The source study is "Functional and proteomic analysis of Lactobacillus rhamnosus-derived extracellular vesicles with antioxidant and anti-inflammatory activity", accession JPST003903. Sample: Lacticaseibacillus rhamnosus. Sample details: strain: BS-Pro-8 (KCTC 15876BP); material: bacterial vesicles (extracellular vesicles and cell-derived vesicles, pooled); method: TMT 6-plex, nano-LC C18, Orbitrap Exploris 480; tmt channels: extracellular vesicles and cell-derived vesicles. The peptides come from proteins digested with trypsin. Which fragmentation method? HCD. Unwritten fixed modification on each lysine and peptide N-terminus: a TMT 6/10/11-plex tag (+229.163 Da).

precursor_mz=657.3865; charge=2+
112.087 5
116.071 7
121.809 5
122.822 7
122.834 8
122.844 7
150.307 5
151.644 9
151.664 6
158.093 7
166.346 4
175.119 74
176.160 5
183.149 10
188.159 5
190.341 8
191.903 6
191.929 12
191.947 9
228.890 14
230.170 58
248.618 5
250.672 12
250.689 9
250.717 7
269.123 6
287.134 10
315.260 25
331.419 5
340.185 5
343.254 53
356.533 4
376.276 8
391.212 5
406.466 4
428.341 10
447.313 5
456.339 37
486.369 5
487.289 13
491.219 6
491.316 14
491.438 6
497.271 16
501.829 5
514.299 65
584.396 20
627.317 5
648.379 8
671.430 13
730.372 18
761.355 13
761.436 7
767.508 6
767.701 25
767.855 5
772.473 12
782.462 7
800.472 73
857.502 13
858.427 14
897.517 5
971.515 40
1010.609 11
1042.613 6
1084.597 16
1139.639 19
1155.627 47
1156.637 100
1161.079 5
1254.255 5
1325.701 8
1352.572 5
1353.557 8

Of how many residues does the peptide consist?
9 amino acid residues.

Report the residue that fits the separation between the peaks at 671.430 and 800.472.
Gap: 129.042 | Match: glutamate (E) | Residue mass: 129.043

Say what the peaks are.
112.087: R-NH3 immonium | 158.093: y(1)-NH3+ | 175.119: y(1)+ | 230.170: intact tag | 287.134: y(2)-NH3+ | 315.260: a(1)+ | 340.185: internal EPI | 343.254: b(1)+ | 428.341: a(2)+ | 456.339: b(2)+ | 497.271: y(4)-NH3+ | 514.299: y(4)+ | 584.396: b(3)+ | 648.379: precursor-H2O++ | 671.430: b(4)+ | 730.372: y(6)+ | 772.473: a(5)+ | 782.462: b(5)-H2O+ | 800.472: b(5)+ | 858.427: y(7)+ | 897.517: b(6)+ | 971.515: y(8)+ | 1010.609: b(7)+

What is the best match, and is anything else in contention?
1. LIQSEPIER | firm

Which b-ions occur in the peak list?
b1, b2, b3, b4, b5, b6 and b7.

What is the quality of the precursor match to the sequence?
The mass error is +2.4 ppm, as the calculated m/z is 657.3850.

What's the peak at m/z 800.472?
m/z 800.472 is b(5)+: the first 5 residues (LIQSE), charge 1+.

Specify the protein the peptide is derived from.
Arginine repressor (argR, A0AAX0K1H9), residues 13 to 21.